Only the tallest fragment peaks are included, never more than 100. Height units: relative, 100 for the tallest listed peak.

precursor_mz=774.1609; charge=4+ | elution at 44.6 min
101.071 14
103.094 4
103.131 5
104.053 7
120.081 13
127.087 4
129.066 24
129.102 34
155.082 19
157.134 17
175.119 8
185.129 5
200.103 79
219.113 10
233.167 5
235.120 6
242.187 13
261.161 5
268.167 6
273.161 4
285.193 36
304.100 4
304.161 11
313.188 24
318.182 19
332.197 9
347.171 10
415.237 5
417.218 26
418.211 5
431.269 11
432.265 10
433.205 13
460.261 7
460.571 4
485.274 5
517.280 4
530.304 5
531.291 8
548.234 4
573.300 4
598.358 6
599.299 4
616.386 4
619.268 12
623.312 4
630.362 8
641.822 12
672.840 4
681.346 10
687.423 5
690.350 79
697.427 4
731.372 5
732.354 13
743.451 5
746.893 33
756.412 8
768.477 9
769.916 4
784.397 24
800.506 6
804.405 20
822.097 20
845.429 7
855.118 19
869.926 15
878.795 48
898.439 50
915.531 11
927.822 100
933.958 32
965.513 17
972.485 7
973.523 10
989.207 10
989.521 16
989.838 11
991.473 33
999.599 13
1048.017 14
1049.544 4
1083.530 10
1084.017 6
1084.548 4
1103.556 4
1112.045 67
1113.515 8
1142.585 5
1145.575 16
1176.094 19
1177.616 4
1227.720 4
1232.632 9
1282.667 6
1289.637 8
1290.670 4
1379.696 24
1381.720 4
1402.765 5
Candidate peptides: {"GAAIFAVLKGALDAGMDIPHGDKIIADEER": "99%"}
Modified residues: none | Chemical formula: C136H221N37O43S | Monoisotopic mass: 3092.5965 Da | Protein: Large ribosomal subunit protein uL18 (rpl18, Q6LXD4) | Position in protein: 113-142 | Neutral mass: 3092.614 Da | Residues whose order the peaks leave open: G1-A2, G21-D22
Assigned peaks: 927.822 = y26^3, 200.103 = b3, 690.350 = y12^2, 1112.045 = y21^2, 898.439 = y16^2, 878.795 = y25^3, 285.193 = a4, 746.893 = y13^2, 991.473 = y18^2, 933.958 = y17^2, 313.188 = b4, 1379.696 = y12, 129.066 = b2, 784.397 = y22^3, 822.097 = y23^3, 804.405 = y14^2, 318.182 = FAV internal, 855.118 = y24^3, 1176.094 = y22^2, 965.513 = y27^3, 157.134 = AI-CO internal, 1145.575 = y10, 869.926 = y15^2, 1048.017 = y19^2, 101.071 = a2, 242.187 = LK internal, 732.354 = y6, 433.205 = y3, 120.081 = imm(F), 999.599 = b11, 641.822 = y11^2, 619.268 = y5, 304.161 = y2, 431.269 = IFAV internal, 432.265 = a5, 1083.530 = y20^2, 219.113 = FA internal, 681.346 = y12-H2O^2, 973.523 = y8, 332.197 = AIF internal, 1232.632 = y23^2, 531.291 = b6, 630.362 = b7, 175.119 = y1, 460.261 = b5, 104.053 = imm(M), 845.429 = y7, 235.120 = PH internal, 185.129 = AI internal, 261.161 = IF internal, 233.167 = IF-CO internal, 743.451 = b8, 1227.720 = b13, 599.299 = y16^3, 460.571 = y12^3, 548.234 = y4, 573.300 = y10^2, 304.100 = GMD internal

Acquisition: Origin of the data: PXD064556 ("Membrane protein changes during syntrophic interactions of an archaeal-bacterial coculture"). Species in the dataset: Nitratidesulfovibrio vulgaris str. Hildenborough and Methanococcus maripaludis S2. Sample conditions: treatment: monoculture; material: whole cells; medium: CCMA medium, anaerobic, 37 °C; time: stationary phase. The sample was digested using trypsin. Spectra were recorded on Orbitrap Exploris 480 using HCD fragmentation.